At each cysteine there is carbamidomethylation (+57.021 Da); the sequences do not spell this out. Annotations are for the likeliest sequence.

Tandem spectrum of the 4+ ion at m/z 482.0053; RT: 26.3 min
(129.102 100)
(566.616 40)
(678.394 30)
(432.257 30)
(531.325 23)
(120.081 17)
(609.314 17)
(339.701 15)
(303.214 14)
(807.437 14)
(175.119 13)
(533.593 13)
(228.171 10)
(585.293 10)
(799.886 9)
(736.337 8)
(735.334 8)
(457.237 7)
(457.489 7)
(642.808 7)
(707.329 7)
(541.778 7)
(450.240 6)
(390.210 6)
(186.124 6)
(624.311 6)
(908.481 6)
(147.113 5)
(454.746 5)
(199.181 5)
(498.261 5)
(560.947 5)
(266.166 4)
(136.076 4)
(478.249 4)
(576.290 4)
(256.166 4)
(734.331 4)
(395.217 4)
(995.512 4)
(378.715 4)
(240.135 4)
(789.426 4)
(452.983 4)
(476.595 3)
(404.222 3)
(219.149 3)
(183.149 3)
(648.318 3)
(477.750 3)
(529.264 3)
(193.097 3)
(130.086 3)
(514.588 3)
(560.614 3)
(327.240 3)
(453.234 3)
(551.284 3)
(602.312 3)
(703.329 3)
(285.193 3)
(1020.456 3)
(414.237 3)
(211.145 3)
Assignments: 175.119 (y1), 303.214 (y2), 432.257 (y3), 531.325 (y4), 266.166 (y4++), 678.394 (y5), 339.701 (y5++), 807.437 (y6), 404.222 (y6++), 908.481 (y7), 454.746 (y7++), 995.512 (y8), 498.261 (y8++), 541.778 (y9++), 585.293 (y10++), 642.808 (y11++), 707.329 (y12++), 514.588 (y13+++), 799.886 (y14++), 533.593 (y14+++), 566.616 (y15+++), 609.314 (y16+++), 228.171 (b2), 327.240 (b3), 378.715 (b7++), 624.311 (b12++), 789.426 (y6-H2O), 395.217 (y6-H2O++), 576.290 (y10-H2O++), 211.145 (b2-NH3), 457.237 (b9-NH3++), 477.750 (parent-NH3++++), 186.124 (internal GK), 285.193 (internal KVG), 414.237 (internal VGKE), 120.081 (imm(F))
Best match: VKVGKEDSSSTEFVEKR - very strong
Mods: none | Intensity explained: 62% | Source protein: Sorting nexin-2 (SNX2, O60749) | Residues: 219-235 | Protein's organism: Homo sapiens | Order not shown by the fragments: none

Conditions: Organism(s): Homo sapiens. Experimental condition: clinical group: histologically normal; time: fetal; material: liver; extract: basic reversed-phase peptide fractionation; method: basic reversed-phase fractionation, LTQ Orbitrap Elite; fraction: 12. Protein digestion was performed with trypsin. Fragmentation by HCD.